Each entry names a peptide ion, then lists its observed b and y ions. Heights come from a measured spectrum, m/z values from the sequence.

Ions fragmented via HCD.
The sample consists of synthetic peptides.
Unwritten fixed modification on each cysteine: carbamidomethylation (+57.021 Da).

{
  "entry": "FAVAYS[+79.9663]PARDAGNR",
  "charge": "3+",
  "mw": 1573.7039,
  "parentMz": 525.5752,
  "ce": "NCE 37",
  "masses": [175.1190, 219.1128, 289.1619, 318.1812, 344.6779, 346.1833, 380.1964, 389.2183, 417.2205, 428.7228, 512.2220, 532.2474, 593.7537, 629.2722, 678.8065, 714.3250, 856.4384],
  "heights": [380, 950, 20, 120, 40, 30, 20, 30, 800, 1000, 20, 160, 30, 100, 80, 20, 30],
  "assignment": ["y1", "b2", "y2", "b3", "y6^2", "y3", "y7^2", "b4", "y4", "y8^2", "y9^2", "y5", "y10^2", "y11^2", "y12^2", "y13^2", "y8"]
}

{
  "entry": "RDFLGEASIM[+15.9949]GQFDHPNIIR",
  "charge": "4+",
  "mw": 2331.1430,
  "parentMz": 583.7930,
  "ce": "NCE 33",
  "masses": [175.1190, 272.1353, 288.2030, 295.1583, 306.6950, 359.6796, 375.2245, 395.1981, 401.2871, 419.2037, 432.7379, 438.7141, 486.2504, 506.2722, 515.3300, 532.2878, 570.3015, 589.3093, 598.8122, 612.3828, 672.3299, 718.3519, 728.8719, 749.4417, 772.3879, 789.3890, 807.9065, 864.4686, 876.4210, 989.5051, 1011.5370, 1196.6171],
  "heights": [220, 70, 100, 20, 140, 80, 120, 60, 30, 250, 60, 30, 50, 170, 100, 330, 60, 530, 790, 1000, 790, 930, 110, 500, 160, 390, 20, 160, 480, 80, 200, 90],
  "assignment": ["y1", "b2", "y2", "b5^2", "y5^2", "b6^2", "y6^2", "b7^2", "y3", "b3", "y7^2", "b8^2", "y12^3", "y8^2", "y4", "b4", "y9^2", "b5", "y10^2", "y5", "y11^2", "b6", "y12^2", "y6", "y13^2", "b7", "y14^2", "y7", "b8", "b9", "y8", "y10"]
}

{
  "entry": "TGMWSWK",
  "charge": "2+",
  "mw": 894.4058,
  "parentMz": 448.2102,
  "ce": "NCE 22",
  "masses": [147.1128, 159.0764, 290.1169, 333.1921, 369.1756, 397.6863, 420.2242, 476.1962, 563.2283, 606.3035, 737.3439, 794.3654],
  "heights": [110, 470, 150, 110, 280, 30, 350, 60, 30, 1000, 690, 620],
  "assignment": ["y1", "b2", "b3", "y2", "y5^2", "y6^2", "y3", "b4", "b5", "y4", "y5", "y6"]
}

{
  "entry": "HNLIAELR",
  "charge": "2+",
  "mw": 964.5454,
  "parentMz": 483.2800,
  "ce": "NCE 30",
  "masses": [175.1190, 252.1091, 288.2030, 365.1932, 417.2456, 478.2773, 488.2827, 549.3143, 601.3668, 678.3569, 714.4509, 828.4938],
  "heights": [240, 540, 430, 160, 50, 80, 240, 20, 380, 130, 710, 1000],
  "assignment": ["y1", "b2", "y2", "b3", "y3", "b4", "y4", "b5", "y5", "b6", "y6", "y7"]
}

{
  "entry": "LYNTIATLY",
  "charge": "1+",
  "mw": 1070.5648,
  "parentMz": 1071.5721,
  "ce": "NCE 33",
  "masses": [277.1547, 295.1652, 391.1976, 492.2453, 605.3293, 676.3665, 777.4141],
  "heights": [656, 156, 516, 1000, 203, 94, 94],
  "assignment": ["b2", "y2", "b3", "b4", "b5", "b6", "b7"]
}

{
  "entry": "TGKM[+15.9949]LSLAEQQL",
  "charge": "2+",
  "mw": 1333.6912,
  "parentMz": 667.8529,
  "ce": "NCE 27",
  "masses": [132.1019, 159.0764, 260.1605, 287.1714, 388.2191, 409.7257, 434.2068, 474.2469, 517.2617, 538.2762, 547.2908, 588.2988, 602.3055, 634.3229, 701.3828, 747.4069, 788.4149, 818.4440, 901.4989, 947.4866, 1075.5452, 1203.6038],
  "heights": [160, 60, 970, 260, 320, 80, 160, 320, 190, 560, 1000, 390, 720, 440, 160, 910, 180, 820, 70, 780, 880, 70],
  "assignment": ["y1", "b2", "y2", "b3", "y3", "b8^2", "b4", "b9^2", "y4", "b10^2", "b5", "y5", "b11^2", "b6", "y6", "b7", "y7", "b8", "y8", "b9", "b10", "b11"]
}

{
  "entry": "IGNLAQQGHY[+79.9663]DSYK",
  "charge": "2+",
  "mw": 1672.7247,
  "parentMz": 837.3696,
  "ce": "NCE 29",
  "masses": [147.1128, 171.1128, 285.1557, 310.1761, 397.2082, 398.2398, 469.2769, 512.2351, 597.3355, 603.2348, 638.7534, 682.7852, 695.2953, 725.3940, 752.3168, 755.2648, 764.3168, 780.8276, 892.3237, 919.4744, 949.3452, 1205.4623, 1276.4994, 1277.5310, 1364.5631, 1389.5835, 1527.6263],
  "heights": [280, 60, 950, 220, 430, 210, 220, 90, 170, 50, 370, 60, 310, 80, 610, 360, 80, 720, 200, 100, 1000, 80, 980, 500, 60, 50, 150],
  "assignment": ["y1", "b2", "b3", "y2", "y3", "b4", "b5", "y4", "b6", "y9^2", "y10^2", "b12^2", "y11^2", "b7", "y12^2", "y5", "b13^2", "y13^2", "y6", "b9", "y7", "y9", "y10", "b11", "b12", "y11", "b13"]
}

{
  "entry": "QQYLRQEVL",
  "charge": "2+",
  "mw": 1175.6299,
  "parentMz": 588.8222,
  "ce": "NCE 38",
  "masses": [132.1019, 231.1703, 257.1244, 409.2194, 420.1878, 523.2749, 644.3726, 689.3729, 757.4567, 920.5200, 946.4741, 1048.5786],
  "heights": [280, 120, 110, 50, 40, 130, 360, 130, 310, 1000, 210, 110],
  "assignment": ["y1", "y2", "b2", "b6^2", "b3", "b8^2", "y5", "b5", "y6", "y7", "b7", "y8"]
}

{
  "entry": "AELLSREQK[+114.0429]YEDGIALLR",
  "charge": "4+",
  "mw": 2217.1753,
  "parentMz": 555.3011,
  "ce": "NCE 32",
  "masses": [175.1190, 201.0870, 201.1472, 236.6657, 288.2030, 314.1711, 400.2191, 401.2871, 427.2551, 472.3242, 585.3173, 585.4083, 635.6778, 642.4297, 646.3539, 666.8489, 670.3882, 673.3725, 710.3832, 716.3867, 731.3702, 757.4567, 799.4308, 852.9550, 886.4993, 896.4710, 927.4894, 953.0131, 1049.5626],
  "heights": [160, 650, 10, 20, 220, 140, 10, 330, 10, 1000, 10, 100, 100, 330, 20, 20, 10, 20, 10, 10, 20, 300, 20, 10, 200, 80, 30, 40, 90],
  "assignment": ["y1", "b2", "y3^2", "y4^2", "y2", "b3", "b7^2", "y3", "b4", "y4", "b9^2", "y5", "y15^3", "y6", "y10^2", "b10^2", "b6", "y16^3", "y11^2", "y17^3", "b11^2", "y7", "b7", "y13^2", "y8", "y14^2", "b8", "y15^2", "y9"]
}